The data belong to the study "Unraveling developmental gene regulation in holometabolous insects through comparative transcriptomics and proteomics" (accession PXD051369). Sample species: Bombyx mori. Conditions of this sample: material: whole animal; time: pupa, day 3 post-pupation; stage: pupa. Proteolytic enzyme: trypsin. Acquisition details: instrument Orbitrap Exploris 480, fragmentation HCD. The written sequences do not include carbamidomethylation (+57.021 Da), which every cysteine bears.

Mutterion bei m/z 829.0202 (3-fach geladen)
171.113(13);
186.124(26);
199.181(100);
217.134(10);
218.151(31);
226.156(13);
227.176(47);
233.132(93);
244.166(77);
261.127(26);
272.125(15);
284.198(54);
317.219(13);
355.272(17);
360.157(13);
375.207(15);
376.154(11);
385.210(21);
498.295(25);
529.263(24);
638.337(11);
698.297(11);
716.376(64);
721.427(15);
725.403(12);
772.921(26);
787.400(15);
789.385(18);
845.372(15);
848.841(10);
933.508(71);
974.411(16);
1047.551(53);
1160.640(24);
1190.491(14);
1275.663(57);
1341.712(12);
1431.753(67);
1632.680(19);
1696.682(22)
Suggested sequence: M[+15.9949]LDEGKVPFDM[+15.9949]SEEFCYMPK 90%
Precursor error: +1.2 ppm; Matched intensity: 31%; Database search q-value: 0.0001; Precursor neutral mass: 2484.039 Da; Residues whose order the peaks leave open: M1-L2, E4-V7, P8-M11, S12-E13, C16-Y17, P19-K20
Fragment annotation: y2-H2O (226.156); a2 (233.132); y2 (244.166); b2 (261.127); int PFD (360.157); y3 (375.207); b3 (376.154); y5 (698.297); b7 (789.385); y6 (845.372); y13++ (848.841); y7 (974.411); y9 (1190.491); y13-CH4SO (1632.680); y13 (1696.682)
Probable second peptide in the scan: IIGVDINPDKFEVAK (2+), giving y2 (218.151); b2 (227.176); b3 (284.198); y3 (317.219); b5 (498.295); y6 (721.427); y8 (933.508); y9 (1047.551); y10 (1160.640); y11 (1275.663); b12 (1341.712); y13 (1431.753)